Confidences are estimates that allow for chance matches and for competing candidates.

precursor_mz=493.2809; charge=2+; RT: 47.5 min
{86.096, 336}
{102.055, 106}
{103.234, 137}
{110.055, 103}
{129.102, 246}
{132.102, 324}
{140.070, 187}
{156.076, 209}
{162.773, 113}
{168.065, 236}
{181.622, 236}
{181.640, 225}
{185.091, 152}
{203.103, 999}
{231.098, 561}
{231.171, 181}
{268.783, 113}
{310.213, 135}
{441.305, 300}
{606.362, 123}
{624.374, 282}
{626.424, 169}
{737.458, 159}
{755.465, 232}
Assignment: TEEGKPLVL (99%)
Modified residues: none
Elemental formula: C44H76N10O15
Precursor error: -1.9 ppm
Matched intensity: 60%
Cleavages seen: 5 of 8
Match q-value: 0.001
Cleavage: one end was not made by the enzyme
Order not shown by the fragments: T1-E2, G4-K5, P6-L7
Ion assignments: immonium L/I at 86.096; immonium E at 102.055; y1 at 132.102; a2 at 203.103; b2 at 231.098; y2 at 231.171; internal-PLV at 310.213; y4 at 441.305; y6 at 626.424; y7-H2O at 737.458; y7 at 755.465

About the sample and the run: This sample is of Arabidopsis thaliana origin. Conditions of this sample: genotype: DCS1 overexpression (YFP tag); treatment: immunoprecipitation bait DCS1 (YFP tag). Digest: trypsin. Setup: Orbitrap Fusion, HCD.